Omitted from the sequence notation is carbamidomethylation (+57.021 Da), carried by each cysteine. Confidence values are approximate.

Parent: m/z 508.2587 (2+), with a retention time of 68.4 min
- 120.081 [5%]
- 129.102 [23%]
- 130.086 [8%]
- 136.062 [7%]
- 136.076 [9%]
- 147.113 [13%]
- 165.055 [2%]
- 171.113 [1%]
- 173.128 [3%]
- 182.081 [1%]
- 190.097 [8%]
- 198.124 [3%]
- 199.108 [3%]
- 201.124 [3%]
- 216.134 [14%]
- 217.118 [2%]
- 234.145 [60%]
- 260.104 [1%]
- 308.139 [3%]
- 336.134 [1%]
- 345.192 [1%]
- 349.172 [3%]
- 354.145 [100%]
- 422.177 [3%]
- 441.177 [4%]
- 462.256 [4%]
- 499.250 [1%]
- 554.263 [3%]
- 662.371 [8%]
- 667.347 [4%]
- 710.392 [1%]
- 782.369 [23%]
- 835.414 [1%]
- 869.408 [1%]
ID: (carb)-YFSIIDSK
Probability: 0.99
Alternatives: nothing close
Modifications: carbamylation on the N-terminus | Monoisotopic mass: 1014.5022 Da | Mass error: +0.6 ppm | Matched intensity: 89% | Cleavages seen: 6 of 7 | Source protein: Protein adenylyltransferase FICD (FICD, Q9BVA6) | Position in protein: 194-201 | Taxon: Homo sapiens
Fragment annotation: F immonium = 120.081 | y1-H2O = 129.102 | y1-NH3 = 130.086 | Y immonium = 136.076 | y1 = 147.113 | int. SI-CO = 173.128 | int. SI = 201.124 | y2-H2O = 216.134 | y2-NH3 = 217.118 | y2 = 234.145 | b2-H2O = 336.134 | y3 = 349.172 | b2 = 354.145 | b3 = 441.177 | y4 = 462.256 | precursor-H2O(2+) = 499.250 | b4 = 554.263 | y6 = 662.371 | b5 = 667.347 | b6 = 782.369 | b7 = 869.408

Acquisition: The sample originates from Homo sapiens. Digestion of the proteins employed trypsin. How were the ions fragmented? By HCD.